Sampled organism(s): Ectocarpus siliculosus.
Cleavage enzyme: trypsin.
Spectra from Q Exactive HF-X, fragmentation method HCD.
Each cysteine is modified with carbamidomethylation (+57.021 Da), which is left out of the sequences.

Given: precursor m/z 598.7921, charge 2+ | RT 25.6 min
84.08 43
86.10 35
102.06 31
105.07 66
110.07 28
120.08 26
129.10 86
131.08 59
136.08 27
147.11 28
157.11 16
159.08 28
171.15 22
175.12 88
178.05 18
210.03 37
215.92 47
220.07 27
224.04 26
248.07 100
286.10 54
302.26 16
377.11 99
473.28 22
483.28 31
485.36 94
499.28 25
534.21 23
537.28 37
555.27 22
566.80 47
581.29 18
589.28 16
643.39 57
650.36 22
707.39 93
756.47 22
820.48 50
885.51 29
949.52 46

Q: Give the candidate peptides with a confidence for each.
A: SCELGISM(ox)KR (prob. 99%)

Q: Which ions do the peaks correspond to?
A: 84.08 = imm. K-NH3, 86.10 = imm. L/I, 102.06 = imm. E, 157.11 = y1-H2O, 175.12 = y1, 220.07 = a2, 248.07 = b2, 377.11 = b3, 473.28 = y4-CH4SO, 537.28 = y4, 555.27 = y9++, 566.80 = prec-CH4SO++, 643.39 = y6-CH4SO, 650.36 = y5, 707.39 = y6, 756.47 = y7-CH4SO, 820.48 = y7, 949.52 = y8

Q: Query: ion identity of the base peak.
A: That peak, m/z 248.07, is b2: the first 2 residues (SC), charge 1+.